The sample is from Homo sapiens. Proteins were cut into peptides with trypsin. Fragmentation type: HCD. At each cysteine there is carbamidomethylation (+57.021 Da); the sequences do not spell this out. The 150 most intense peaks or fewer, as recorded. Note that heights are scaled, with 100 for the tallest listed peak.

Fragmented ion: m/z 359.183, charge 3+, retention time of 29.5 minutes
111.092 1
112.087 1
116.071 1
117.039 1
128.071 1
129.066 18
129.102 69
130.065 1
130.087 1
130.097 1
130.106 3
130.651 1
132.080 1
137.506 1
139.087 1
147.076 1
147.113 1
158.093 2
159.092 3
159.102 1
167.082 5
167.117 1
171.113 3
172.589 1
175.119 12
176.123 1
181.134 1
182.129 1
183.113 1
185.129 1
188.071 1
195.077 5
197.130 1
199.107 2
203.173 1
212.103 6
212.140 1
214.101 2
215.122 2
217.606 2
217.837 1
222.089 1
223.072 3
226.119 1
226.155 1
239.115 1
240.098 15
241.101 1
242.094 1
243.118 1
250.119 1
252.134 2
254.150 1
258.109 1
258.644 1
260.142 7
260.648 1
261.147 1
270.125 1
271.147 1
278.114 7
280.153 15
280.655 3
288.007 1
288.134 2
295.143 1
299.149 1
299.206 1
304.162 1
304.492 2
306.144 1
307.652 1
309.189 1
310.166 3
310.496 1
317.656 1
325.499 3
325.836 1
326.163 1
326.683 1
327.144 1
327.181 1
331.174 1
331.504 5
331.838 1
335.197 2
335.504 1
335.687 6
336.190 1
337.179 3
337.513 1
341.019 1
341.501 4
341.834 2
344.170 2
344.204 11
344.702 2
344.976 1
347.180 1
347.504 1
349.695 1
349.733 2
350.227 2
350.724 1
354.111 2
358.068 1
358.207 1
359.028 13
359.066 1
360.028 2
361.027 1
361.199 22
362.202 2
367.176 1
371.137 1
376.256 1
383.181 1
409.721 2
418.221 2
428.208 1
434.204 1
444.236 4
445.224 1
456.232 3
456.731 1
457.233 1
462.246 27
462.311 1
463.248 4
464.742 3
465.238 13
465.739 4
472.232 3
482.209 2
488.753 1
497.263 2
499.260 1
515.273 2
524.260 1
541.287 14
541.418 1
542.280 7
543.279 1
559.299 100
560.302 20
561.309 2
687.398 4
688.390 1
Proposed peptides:
  Q(deam)QMKPTWR	70%
  QQ(deam)MKPTWR	30%
The doubt is over which residue is modified.
Protein match: Xaa-Arg dipeptidase (PM20D2, Q8IYS1) | Position in protein: 243-250 | Neutral mass: 1074.527 Da
Fragment matches under the best match: imm(R-NH3) = 112.087, y1-NH3 = 158.093, imm(W) = 159.092, PT-CO internal = 171.113, y2-NH3++ = 172.589, y1 = 175.119, y1 iso1 = 176.123, PT internal = 199.107, KP internal = 226.155, b2-H2O = 240.098, b2-H2O iso1 = 241.101, b4-H2O++ = 250.119, b2 = 258.109, MK internal = 260.142, MK internal iso1 = 261.147, TW-H2O internal = 270.125, y4-H2O++ = 271.147, y4++ = 280.153, y4++ iso1 = 280.655, TW internal = 288.134, b5++ = 307.652, y5-H2O++ = 335.197, y5-NH3++ = 335.687, y5-NH3++ iso1 = 336.190, y2-NH3 = 344.170, y5++ = 344.204, y2 = 361.199, y2 iso1 = 362.202, b3-H2O = 371.137, y6++ = 409.721, y3-H2O = 444.236, y3-NH3 = 445.224, y3 = 462.246, y3 iso1 = 463.248, y7-H2O++ = 464.742, y7-NH3++ = 465.238, y7-NH3++ iso1 = 465.739, y4-H2O = 541.287, y4 = 559.299, y4 iso1 = 560.302, y4 iso2 = 561.309, y5 = 687.398